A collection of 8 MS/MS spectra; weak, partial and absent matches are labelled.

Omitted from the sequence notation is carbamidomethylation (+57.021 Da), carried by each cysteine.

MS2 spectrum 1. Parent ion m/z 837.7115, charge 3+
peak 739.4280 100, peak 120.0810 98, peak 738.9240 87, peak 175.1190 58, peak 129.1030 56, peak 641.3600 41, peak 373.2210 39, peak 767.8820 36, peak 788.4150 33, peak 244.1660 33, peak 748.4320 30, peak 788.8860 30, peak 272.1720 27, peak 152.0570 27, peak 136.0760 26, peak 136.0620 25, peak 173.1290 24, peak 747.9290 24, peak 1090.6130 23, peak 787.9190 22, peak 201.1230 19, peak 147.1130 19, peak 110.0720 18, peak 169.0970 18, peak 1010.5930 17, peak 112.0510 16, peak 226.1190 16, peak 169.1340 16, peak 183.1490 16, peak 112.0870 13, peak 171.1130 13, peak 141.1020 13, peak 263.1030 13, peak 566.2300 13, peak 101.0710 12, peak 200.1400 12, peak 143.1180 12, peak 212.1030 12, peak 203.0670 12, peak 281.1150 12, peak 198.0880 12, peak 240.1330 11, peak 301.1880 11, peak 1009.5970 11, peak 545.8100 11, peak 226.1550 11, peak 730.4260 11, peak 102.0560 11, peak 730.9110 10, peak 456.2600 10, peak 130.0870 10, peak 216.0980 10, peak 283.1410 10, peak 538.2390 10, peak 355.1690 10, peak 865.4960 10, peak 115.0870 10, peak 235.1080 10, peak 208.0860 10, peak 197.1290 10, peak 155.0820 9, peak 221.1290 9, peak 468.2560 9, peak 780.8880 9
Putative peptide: SLSQDSGSDEAYT(+79.97)PQHNVGLGLR
P(correct): 35%
Other possibilities: SLSQDSGSDEAY(+79.97)TPQHNVGLGLR (confidence 10%); SLSQDS(+79.97)GSDEAYTPQHNVGLGLR (confidence 5%); SLS(+79.97)QDSGSDEAYTPQHNVGLGLR (confidence 5%)
Peak labels under the best match: 175.12 y1 | 136.08 imm. Y | 173.13 a2 | 1090.61 y10 | 201.12 b2 | 110.07 imm. H | 112.09 imm. R-NH3 | 101.07 imm. Q | 545.81 y10++ | 102.06 imm. E | 865.50 y8

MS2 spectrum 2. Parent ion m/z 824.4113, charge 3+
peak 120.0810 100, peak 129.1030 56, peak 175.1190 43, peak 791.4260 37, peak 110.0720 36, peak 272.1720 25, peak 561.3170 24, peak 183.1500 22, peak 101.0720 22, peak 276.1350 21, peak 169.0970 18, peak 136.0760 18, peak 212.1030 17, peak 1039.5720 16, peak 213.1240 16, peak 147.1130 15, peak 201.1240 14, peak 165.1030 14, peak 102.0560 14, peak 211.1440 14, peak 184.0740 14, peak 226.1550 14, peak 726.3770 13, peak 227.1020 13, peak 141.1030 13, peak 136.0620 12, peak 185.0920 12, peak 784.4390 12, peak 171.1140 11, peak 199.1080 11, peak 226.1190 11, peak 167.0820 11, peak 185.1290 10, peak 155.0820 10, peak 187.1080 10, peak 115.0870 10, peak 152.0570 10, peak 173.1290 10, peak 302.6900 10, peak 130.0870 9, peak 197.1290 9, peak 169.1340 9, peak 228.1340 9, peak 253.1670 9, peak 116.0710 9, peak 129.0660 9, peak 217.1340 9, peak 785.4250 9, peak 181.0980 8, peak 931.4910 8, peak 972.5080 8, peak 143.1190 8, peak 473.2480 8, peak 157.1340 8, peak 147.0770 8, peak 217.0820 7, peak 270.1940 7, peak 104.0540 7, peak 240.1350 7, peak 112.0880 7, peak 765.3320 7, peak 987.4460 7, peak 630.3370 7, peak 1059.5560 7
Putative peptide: LRPTSTQFQFQPSPKS(+79.97)PAFAR
P(correct): 80%
Other possibilities: LRPTSTQFQFQPS(+79.97)PKSPAFAR (confidence 10%)
Peak labels under the best match: 120.08 imm. F | 175.12 y1 | 561.32 y5 | 101.07 imm. Q | 1039.57 y10-H3PO4 | 784.44 b7 | 253.17 b2-NH3 | 931.49 b8 | 270.19 b2 | 112.09 imm. R-NH3 | 630.34 y6-H3PO4 | 1059.56 b9

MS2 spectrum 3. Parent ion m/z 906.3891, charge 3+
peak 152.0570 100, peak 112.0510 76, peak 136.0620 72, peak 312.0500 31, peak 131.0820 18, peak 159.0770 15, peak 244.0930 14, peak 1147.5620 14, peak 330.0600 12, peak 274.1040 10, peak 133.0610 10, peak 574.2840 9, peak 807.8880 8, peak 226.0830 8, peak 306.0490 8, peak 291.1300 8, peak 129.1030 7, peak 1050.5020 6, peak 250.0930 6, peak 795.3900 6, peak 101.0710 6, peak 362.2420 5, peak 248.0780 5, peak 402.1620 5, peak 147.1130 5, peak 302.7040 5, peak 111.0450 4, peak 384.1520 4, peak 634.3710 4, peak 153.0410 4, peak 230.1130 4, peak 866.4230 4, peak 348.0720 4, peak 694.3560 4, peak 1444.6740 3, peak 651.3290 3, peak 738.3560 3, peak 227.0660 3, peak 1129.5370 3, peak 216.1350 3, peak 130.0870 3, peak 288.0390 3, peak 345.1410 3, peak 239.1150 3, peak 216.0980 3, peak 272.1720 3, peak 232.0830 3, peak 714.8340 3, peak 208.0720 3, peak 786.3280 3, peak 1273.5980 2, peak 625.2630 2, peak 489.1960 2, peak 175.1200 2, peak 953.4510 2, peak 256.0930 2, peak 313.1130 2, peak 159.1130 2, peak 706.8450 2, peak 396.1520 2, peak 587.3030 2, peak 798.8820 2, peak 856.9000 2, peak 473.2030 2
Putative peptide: SADQSTAGDTQIGNGS(+79.97)PPSAGSSSDSKK
P(correct): 90%
Other possibilities: none found
Peak labels: 131.08 a2 | 159.08 b2 | 244.09 int AGD | 1147.56 y12 | 274.10 b3 | 574.28 y12++ | 129.10 y1-H2O | 1050.50 y11 | 795.39 y8 | 101.07 imm. Q | 362.24 y3 | 402.16 b4 | 147.11 y1 | 384.15 b4-H2O | 230.11 int TAG | 866.42 y9 | 1444.67 y16-H3PO4 | 651.33 y6 | 738.36 y7 | 1129.54 y12-H2O | 130.09 y1-NH3 | 345.14 int DTQ | 216.10 int SAG | 1273.60 y14-H3PO4 | 489.20 b5 | 953.45 y10 | 256.09 b3-H2O

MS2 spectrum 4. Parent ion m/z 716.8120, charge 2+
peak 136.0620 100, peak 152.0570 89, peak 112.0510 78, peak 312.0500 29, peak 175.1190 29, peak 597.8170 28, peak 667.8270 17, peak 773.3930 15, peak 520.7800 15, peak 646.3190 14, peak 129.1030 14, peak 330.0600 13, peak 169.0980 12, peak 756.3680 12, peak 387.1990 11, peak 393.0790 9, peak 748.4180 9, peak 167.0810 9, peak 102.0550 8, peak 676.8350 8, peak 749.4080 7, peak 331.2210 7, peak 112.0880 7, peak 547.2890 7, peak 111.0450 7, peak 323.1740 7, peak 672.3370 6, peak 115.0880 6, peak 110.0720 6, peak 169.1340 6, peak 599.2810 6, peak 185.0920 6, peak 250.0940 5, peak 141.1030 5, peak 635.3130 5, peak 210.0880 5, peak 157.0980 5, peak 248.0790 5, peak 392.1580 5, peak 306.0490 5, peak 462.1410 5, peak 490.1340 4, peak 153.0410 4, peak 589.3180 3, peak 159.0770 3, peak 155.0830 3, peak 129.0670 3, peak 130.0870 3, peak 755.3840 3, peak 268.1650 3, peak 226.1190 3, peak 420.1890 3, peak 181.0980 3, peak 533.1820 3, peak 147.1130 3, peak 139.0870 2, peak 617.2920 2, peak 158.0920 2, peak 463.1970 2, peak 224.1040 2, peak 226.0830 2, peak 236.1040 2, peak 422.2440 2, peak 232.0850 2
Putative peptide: KEIMDSVY(+79.97)DPR
P(correct): 65%
Other possibilities: KEIMDS(+79.97)VYDPR (confidence 20%)
Peak labels under the best match: 175.12 y1 | 667.83 prec-H3PO4++ | 387.20 y3 | 102.06 imm. E | 112.09 imm. R-NH3 | 599.28 b5-H2O | 617.29 b5 | 158.09 y1-NH3

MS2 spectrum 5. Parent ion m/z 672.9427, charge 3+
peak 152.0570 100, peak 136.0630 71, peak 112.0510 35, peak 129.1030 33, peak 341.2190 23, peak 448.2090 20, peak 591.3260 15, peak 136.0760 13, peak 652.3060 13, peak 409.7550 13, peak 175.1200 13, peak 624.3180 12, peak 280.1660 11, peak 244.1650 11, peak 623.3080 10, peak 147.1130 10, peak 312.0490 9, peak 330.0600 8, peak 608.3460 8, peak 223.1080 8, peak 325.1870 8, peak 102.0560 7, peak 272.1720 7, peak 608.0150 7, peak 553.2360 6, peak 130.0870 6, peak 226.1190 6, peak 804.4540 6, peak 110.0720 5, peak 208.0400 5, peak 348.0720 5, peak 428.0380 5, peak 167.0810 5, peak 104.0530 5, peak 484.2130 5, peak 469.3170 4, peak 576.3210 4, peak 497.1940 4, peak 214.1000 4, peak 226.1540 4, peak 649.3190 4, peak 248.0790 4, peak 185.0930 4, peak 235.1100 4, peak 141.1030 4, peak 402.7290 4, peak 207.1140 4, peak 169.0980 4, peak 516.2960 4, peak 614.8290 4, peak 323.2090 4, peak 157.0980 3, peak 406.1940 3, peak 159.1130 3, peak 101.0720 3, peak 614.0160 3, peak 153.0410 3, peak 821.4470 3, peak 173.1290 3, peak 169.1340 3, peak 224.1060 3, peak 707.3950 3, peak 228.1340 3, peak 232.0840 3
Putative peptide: (-17.03)-QRTDS(+79.97)VMS(+79.97)AENADKPPK
P(correct): 85%
Other possibilities: none found
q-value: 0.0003
Peak labels: 129.10 y1-H2O | 341.22 y3 | 652.31 b6-H3PO4 | 244.17 y2 | 147.11 y1 | 102.06 imm. E | 553.24 b5-H3PO4 | 130.09 y1-NH3 | 104.05 imm. M | 484.21 b4 | 469.32 y4 | 226.15 y2-H2O | 323.21 y3-H2O | 101.07 imm. Q

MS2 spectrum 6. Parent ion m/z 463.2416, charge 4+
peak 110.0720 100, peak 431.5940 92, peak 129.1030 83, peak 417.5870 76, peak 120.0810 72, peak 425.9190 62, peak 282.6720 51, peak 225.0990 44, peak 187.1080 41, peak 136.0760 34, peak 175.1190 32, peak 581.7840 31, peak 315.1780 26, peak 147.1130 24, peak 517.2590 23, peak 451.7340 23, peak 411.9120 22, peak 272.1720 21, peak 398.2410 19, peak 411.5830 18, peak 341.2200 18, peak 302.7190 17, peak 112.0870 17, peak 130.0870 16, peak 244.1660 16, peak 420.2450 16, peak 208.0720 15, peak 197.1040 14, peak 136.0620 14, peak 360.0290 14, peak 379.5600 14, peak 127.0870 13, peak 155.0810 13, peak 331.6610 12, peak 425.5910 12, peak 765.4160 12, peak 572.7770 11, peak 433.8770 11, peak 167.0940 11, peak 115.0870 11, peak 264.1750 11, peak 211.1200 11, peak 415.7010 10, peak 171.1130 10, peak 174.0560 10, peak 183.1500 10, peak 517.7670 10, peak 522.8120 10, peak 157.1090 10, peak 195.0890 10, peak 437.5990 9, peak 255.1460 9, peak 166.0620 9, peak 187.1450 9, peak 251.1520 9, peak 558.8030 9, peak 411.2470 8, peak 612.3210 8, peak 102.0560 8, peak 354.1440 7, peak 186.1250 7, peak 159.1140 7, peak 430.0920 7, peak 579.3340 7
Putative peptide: ARPRT(+79.97)PTPGKYFGPPK
P(correct): 75%
Other possibilities: ARPRTPTPGKY(+79.97)FGPPK (confidence 5%); ARPRTPT(+79.97)PGKYFGPPK (confidence 5%)
Peak labels under the best match: 129.10 y1-H2O | 120.08 imm. F | 282.67 b5-H3PO4++ | 136.08 imm. Y | 147.11 y1 | 398.24 y4 | 341.22 y3 | 112.09 imm. R-NH3 | 130.09 y1-NH3 | 244.17 y2 | 331.66 b5++ | 211.12 b2-NH3 | 171.11 y3++ | 522.81 b10-H3PO4++

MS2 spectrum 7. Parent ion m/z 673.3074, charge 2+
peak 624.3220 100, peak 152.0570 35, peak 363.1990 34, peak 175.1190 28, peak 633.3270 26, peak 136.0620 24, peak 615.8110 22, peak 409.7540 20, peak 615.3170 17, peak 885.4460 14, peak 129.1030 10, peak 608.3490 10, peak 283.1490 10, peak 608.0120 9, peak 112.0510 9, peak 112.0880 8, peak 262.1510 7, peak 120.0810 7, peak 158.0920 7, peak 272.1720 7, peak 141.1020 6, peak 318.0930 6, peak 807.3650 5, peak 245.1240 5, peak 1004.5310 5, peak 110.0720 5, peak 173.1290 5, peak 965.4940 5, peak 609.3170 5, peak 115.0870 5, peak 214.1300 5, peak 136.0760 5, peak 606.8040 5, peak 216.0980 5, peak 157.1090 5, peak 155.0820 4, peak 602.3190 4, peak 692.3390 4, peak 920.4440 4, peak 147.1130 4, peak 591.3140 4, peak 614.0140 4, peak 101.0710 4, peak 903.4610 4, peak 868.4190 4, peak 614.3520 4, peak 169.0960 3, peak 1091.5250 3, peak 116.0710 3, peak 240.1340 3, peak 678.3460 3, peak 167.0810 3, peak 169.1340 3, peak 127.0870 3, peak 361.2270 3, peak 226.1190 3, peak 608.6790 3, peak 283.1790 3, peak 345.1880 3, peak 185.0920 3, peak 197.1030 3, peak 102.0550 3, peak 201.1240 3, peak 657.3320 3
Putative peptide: RGS(+79.97)SSLSIDTSR
P(correct): 95%
Other possibilities: none found
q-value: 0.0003
Peak labels: 624.32 prec-H3PO4++ | 363.20 y3 | 175.12 y1 | 885.45 b9-H3PO4 | 283.15 b3-H3PO4 | 112.09 imm. R-NH3 | 262.15 y2 | 158.09 y1-NH3 | 245.12 y2-NH3 | 173.13 int SL-CO | 965.49 y9 | 214.13 b2 | 157.11 y1-H2O | 591.31 y5 | 1091.53 y11-H3PO4 | 678.35 y6 | 345.19 y3-H2O | 197.10 b2-NH3 | 201.12 int SL | 657.33 b7-H3PO4

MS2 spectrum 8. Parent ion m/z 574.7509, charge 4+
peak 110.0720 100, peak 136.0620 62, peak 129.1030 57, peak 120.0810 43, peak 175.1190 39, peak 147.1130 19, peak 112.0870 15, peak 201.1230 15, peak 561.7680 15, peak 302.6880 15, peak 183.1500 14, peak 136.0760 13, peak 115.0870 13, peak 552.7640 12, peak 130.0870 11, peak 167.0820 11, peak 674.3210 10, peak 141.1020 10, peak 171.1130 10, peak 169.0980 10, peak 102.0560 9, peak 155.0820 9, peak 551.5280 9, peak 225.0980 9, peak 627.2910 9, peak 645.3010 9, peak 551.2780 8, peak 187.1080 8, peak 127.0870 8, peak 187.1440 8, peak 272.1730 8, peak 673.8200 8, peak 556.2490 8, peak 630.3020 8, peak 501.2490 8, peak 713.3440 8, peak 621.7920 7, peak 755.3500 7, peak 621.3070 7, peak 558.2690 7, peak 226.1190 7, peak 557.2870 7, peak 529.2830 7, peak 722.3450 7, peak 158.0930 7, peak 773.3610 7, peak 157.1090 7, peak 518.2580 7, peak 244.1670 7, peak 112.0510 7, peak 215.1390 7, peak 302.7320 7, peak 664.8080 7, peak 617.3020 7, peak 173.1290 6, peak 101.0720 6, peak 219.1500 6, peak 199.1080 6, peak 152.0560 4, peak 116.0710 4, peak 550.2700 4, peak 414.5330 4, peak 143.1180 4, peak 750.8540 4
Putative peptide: RGES(+79.97)SGAAGPSHSSSARPGSSMR
P(correct): 45%
Other possibilities: RGESS(+79.97)GAAGPSHSSSARPGSSMR (confidence 40%)
Peak labels under the best match: 110.07 imm. H | 175.12 y1 | 112.09 imm. R-NH3 | 561.77 y11++ | 552.76 y11-H2O++ | 674.32 y13++ isotope | 102.06 imm. E | 627.29 b7-H3PO4 | 673.82 y13++ | 556.25 b6-H3PO4 | 630.30 y12++ | 713.34 y14-H2O++ | 621.79 y12-NH3++ | 755.35 b9-H3PO4 | 226.12 int AGP | 722.35 y14++ | 158.09 y1-NH3 | 157.11 y1-H2O | 518.26 y10++ | 664.81 y13-H2O++ | 750.85 y15++

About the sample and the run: Species sampled: Neurospora crassa. The protease used was trypsin. Analysis was carried out on Q Exactive.